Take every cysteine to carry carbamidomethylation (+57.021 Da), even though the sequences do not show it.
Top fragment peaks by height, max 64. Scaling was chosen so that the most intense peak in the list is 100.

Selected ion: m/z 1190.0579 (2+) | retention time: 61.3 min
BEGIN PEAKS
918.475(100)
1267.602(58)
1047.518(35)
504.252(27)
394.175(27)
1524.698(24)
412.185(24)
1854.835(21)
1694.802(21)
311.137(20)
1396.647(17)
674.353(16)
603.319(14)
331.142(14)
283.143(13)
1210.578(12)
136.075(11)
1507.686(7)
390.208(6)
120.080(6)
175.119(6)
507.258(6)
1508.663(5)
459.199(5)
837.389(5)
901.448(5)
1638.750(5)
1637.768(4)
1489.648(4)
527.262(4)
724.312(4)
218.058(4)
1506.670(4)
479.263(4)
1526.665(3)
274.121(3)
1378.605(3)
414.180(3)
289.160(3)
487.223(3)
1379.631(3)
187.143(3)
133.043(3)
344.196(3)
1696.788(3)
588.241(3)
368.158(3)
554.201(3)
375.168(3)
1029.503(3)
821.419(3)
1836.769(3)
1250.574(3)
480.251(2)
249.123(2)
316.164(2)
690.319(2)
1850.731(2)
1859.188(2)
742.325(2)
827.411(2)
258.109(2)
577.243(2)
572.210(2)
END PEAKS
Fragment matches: 120.080 imm(F), 133.043 imm(C(cam)), 136.075 imm(Y), 175.119 y1, 218.058 int CG, 249.123 int FT, 258.109 int QE, 274.121 int IC, 283.143 a2, 289.160 y2, 311.137 b2, 316.164 int PFA, 331.142 int ICG, 375.168 int TIC, 390.208 y3, 394.175 b3-H2O, 412.185 b3, 459.199 int CGLQ, 487.223 y4-NH3, 504.252 y4, 507.258 b4-H2O, 603.319 y5, 674.353 y6, 690.319 y12-NH3 2+, 724.312 b6-H2O, 742.325 b6, 821.419 y7, 837.389 b7-H2O, 901.448 y8-NH3, 918.475 y8, 1029.503 y9-H2O, 1047.518 y9, 1210.578 y10, 1250.574 y11-NH3, 1267.602 y11, 1396.647 y12, 1507.686 y13-NH3, 1524.698 y13, 1637.768 y14, 1694.802 y15, 1854.835 y16
Ranking: {"YFTICGLQEGYEPFAVNTNR": "high, 99%"}
Chemical formula: C107H155N27O33S | Precursor error: +0.5 ppm | Matched intensity: 88% | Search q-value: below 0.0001 | Protein match: Ryanodine receptor 2 (Ryr2, E9Q401) | Organism: Mus musculus

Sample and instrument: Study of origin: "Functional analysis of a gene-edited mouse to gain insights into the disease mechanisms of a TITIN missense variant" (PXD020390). In terms of species, the sample is from Mus musculus. Experimental condition: material: heart. Digestion of the proteins employed trypsin. MS instrument: Q Exactive.